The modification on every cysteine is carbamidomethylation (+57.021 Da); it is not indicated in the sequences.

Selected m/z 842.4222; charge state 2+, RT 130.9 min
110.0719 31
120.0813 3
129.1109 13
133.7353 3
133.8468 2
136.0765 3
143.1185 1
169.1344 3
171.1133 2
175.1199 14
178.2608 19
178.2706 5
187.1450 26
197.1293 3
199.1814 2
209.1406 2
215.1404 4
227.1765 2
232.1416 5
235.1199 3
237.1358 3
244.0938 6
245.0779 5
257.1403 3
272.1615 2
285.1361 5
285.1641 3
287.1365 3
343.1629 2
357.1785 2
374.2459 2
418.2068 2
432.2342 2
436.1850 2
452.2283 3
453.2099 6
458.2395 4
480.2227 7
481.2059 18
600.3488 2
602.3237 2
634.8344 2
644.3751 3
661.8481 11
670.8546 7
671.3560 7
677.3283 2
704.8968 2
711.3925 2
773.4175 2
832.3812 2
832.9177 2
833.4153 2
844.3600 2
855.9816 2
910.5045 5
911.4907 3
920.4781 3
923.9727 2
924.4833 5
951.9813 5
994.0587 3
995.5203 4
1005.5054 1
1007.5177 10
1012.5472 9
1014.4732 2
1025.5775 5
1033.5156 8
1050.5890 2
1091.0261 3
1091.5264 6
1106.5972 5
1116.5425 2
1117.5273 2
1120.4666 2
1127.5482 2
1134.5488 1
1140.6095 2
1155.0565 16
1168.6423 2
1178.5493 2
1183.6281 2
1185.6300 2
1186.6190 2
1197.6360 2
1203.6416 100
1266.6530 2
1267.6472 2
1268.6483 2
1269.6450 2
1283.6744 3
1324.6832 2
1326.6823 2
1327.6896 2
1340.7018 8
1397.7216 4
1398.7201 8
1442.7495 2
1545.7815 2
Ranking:
1) DQ(+0.98)VHPVSFELLGEGR: 95%
Bonds covered: 10 of 14; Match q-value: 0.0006; From protein: Electron transfer flavoprotein alpha subunit protein (RHE_PD00225, Q8KIN9); Residues: 41-55; Order not shown by the fragments: D1-Q2, S7-F8, G12-E13
Peaks accounted for: 1203.6416 y11; 110.0719 immonium H; 481.2059 b4; 175.1199 y1; 661.8481 y12-H2O²⁺; 1007.5177 y9; 1340.7018 y12; 671.3560 y12²⁺+i; 670.8546 y12²⁺; 453.2099 a4; 244.0938 internal-GEG; 1106.5972 y10; 232.1416 y2; 245.0779 b2; 120.0813 immonium F; 237.1358 internal-VH; 235.1199 internal-HP; 169.1344 internal-PV-CO; 197.1293 internal-PV; 644.3751 y6; 227.1765 internal-LL; 418.2068 y4; 602.3237 y11²⁺; 773.4175 y7; 199.1814 internal-LL-CO; 1185.6300 y11-H2O; 1186.6190 y11-NH3; 833.4153 prec-H2O²⁺; 209.1406 internal-VH-CO; 1269.6450 b11+3i; 1268.6483 b11+2i; 357.1785 internal-LGEG; 171.1133 internal-LG; 677.3283 b6; 1267.6472 b11+i; 1266.6530 b11; 143.1185 internal-LG-CO

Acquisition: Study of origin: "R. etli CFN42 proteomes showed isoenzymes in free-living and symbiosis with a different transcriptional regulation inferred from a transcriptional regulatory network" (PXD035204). The sample derives from Rhizobium etli CFN 42. Sample details: strain: CFN42; material: bacteroids from root nodules; setting: symbiosis with Phaseolus vulgaris; time: 18 days post-inoculation. Enzyme: trypsin. Acquisition: HCD on LTQ.